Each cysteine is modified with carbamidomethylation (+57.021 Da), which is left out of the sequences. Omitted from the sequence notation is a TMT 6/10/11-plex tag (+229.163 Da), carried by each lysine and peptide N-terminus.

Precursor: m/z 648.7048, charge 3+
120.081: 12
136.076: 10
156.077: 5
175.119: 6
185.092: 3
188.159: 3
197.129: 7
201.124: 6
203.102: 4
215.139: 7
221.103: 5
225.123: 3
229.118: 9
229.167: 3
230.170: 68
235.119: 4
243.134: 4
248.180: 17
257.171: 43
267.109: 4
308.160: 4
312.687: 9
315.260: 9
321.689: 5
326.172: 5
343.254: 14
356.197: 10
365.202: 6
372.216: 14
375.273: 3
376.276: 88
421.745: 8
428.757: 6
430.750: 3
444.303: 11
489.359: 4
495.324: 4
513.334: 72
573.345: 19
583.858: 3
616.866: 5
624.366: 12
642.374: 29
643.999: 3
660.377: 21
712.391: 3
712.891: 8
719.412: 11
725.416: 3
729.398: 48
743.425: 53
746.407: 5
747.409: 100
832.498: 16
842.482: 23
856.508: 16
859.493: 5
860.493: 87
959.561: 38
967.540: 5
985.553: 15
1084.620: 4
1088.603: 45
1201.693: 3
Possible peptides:
1) ITESSLVEITEHK (very high)
Modifications: only the fixed ones | Molecular formula: C80[13C]8H148N18[15N]2O28 | Calculated monoisotopic mass: 1943.0981 Da | Share of listed intensity explained: 86% | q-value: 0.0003 | Protein match: Protein SCAF11 (SCAF11, Q99590) | Order not fixed by the main ion series: none
Matched peaks: [(376.276, "y1"), (513.334, "y2"), (257.171, "y2 2+"), (642.374, "y3"), (321.689, "y3 2+"), (743.425, "y4"), (372.216, "y4 2+"), (856.508, "y5"), (428.757, "y5 2+"), (985.553, "y6"), (1084.620, "y7"), (343.254, "b1"), (444.303, "b2"), (573.345, "b3"), (660.377, "b4"), (747.409, "b5"), (860.493, "b6"), (959.561, "b7"), (1088.603, "b8"), (1201.693, "b9"), (495.324, "y2-H2O"), (624.366, "y3-H2O"), (312.687, "y3-H2O 2+"), (725.416, "y4-H2O"), (967.540, "y6-H2O"), (729.398, "b5-H2O"), (842.482, "b6-H2O"), (315.260, "a1"), (719.412, "a5"), (832.498, "a6"), (197.129, "int(IT-H2O)"), (201.124, "int(SL)"), (215.139, "int(IT)"), (225.123, "int(EI-H2O)"), (229.118, "int(VE)"), (243.134, "int(EI)"), (267.109, "int(EH)"), (230.170, "intact tag")]

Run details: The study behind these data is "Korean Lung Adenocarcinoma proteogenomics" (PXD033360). Sample organism: Homo sapiens. The sample: material: lung tissue; clinical group: never-smoker lung adenocarcinoma without EGFR or ALK alteration; extract: tryptic peptides, high-pH reversed-phase fraction, global proteome; fraction: 12. Digestion of the proteins employed trypsin. Instrument and fragmentation method: Q Exactive, HCD.